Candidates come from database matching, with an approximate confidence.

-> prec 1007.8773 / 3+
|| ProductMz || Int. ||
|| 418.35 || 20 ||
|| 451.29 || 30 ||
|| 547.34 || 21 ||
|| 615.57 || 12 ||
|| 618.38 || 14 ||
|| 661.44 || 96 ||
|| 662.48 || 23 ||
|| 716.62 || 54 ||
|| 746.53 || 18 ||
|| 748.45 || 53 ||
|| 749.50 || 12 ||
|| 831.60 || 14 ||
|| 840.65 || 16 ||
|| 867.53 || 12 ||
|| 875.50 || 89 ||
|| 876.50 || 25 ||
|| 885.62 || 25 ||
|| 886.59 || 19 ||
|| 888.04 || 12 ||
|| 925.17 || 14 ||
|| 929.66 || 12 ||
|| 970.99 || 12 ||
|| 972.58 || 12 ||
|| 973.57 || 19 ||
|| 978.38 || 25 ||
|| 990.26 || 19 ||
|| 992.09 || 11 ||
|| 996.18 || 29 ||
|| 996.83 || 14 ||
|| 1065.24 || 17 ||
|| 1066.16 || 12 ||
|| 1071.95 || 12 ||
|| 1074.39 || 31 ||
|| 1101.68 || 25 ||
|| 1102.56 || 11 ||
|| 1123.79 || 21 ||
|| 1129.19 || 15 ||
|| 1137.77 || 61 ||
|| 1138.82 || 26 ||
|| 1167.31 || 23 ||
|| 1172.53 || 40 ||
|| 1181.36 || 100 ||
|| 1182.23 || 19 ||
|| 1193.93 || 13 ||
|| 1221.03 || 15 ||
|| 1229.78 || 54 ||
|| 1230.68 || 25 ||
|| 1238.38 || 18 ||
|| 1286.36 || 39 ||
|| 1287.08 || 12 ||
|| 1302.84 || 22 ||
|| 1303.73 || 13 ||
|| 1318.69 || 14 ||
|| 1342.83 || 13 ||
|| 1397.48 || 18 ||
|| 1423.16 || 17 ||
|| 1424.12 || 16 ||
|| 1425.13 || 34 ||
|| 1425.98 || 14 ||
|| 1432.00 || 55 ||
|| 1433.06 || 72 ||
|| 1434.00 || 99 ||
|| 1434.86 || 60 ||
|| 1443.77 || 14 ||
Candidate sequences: {"[+304.2071]-LEAQEMPSQLFTLGASEHSPLK[+304.2071]": 0.99}
Modified residues: a TMTpro tag on the N-terminus and a TMTpro tag on K22
Elemental formula: C122[13C]14H219N29[15N]4O41S
Bonds covered: 16 of 21
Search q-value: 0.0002
Species: Homo sapiens
Labelled peaks: 451.29 -> y1, 661.44 -> y3, 748.45 -> y4, 885.62 -> y5, 1101.68 -> y7, 1172.53 -> y8, 615.57 -> y9++, 1342.83 -> y10, 1443.77 -> y11, 1074.39 -> y17++, 1238.38 -> y20++, 1302.84 -> y21++, 418.35 -> b1, 547.34 -> b2, 618.38 -> b3, 746.53 -> b4, 875.50 -> b5, 1318.69 -> b9, 1432.00 -> b10, 840.65 -> b12++, 1137.77 -> b18++, 1181.36 -> b19++, 1286.36 -> b21++, 867.53 -> y5-H2O, 831.60 -> b12-H2O++, 888.04 -> b13-H2O++, 716.62 -> y17+++ or b10++, 1229.78 -> y9 or b20++, 662.48 -> y3 isotope, 749.50 -> y4 isotope, 876.50 -> b5 isotope, 1102.56 -> y7 isotope

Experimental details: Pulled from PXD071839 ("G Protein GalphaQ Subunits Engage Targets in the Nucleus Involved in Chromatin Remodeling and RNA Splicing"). The sample originates from Homo sapiens. The sample: strain: HEK293A; material: cells; extract: streptavidin pulldown of biotinylated proteins; multiplexed conditions: Galphaq(Q209L)-TurboID, Galphaq(wild type)-TurboID, TurboID-CaaX control. Protease: trypsin. Tandem mass spectra were obtained on Orbitrap Fusion by means of CID fragmentation. Fragment tolerance: 0.5 m/z.